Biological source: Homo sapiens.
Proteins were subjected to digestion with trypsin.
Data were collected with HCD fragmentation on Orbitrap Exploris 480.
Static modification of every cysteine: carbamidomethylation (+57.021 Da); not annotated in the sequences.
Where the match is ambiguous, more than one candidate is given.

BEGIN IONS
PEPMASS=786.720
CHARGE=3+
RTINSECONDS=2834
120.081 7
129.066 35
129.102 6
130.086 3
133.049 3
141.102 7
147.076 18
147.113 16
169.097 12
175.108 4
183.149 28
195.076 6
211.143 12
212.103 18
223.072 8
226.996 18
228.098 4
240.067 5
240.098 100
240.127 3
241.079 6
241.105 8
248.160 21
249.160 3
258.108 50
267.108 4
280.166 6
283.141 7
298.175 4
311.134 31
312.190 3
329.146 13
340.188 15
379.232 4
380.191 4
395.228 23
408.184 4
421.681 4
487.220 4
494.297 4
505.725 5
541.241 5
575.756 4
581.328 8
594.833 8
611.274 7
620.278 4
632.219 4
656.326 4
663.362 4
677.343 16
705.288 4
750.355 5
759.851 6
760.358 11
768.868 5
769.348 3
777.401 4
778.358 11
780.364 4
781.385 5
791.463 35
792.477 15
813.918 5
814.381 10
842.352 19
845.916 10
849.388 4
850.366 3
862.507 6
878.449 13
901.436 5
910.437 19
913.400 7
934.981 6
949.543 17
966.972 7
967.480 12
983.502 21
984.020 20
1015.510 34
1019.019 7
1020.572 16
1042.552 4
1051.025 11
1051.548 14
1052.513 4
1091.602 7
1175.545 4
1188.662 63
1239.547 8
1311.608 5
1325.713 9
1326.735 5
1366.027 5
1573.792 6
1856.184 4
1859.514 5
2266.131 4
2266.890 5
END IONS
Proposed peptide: EQAPLEM[+15.9949]SMHPAASAPLSVFTK
Reliability: low
Competing matches: EQAPLEMSM[+15.9949]HPAASAPLSVFTK, low
Taxon: Homo sapiens
Observed mass: 2357.138 Da
Assigned peaks (first sequence): 120.081 immonium F; 129.102 y1-H2O; 130.086 y1-NH3; 141.102 int AP-CO; 147.113 y1; 169.097 int AP; 183.149 int PL-CO; 211.143 int PL; 240.098 b2-H2O; 241.079 b2-NH3; 248.160 y2; 258.108 b2; 280.166 int PLS-H2O; 298.175 int PLS; 311.134 b3-H2O; 329.146 b3; 340.188 int PLE; 395.228 y3; 408.184 b4-H2O; 487.220 int PLEM[+15.9949]; 494.297 y4; 581.328 y5; 594.833 y12++; 663.362 y13++; 677.343 y19+++; 791.463 y7; 813.918 y16-CH4SO++; 845.916 y16++; 862.507 y8; 901.436 y17-H2O++; 910.437 y17++; 934.981 y18-CH4SO++; 949.543 y9; 966.972 y18++; 967.480 y18++ M+1; 983.502 y19-CH4SO++; 1015.510 y19++; 1020.572 y10; 1051.025 y20++; 1091.602 y11; 1188.662 y12; 1325.713 y13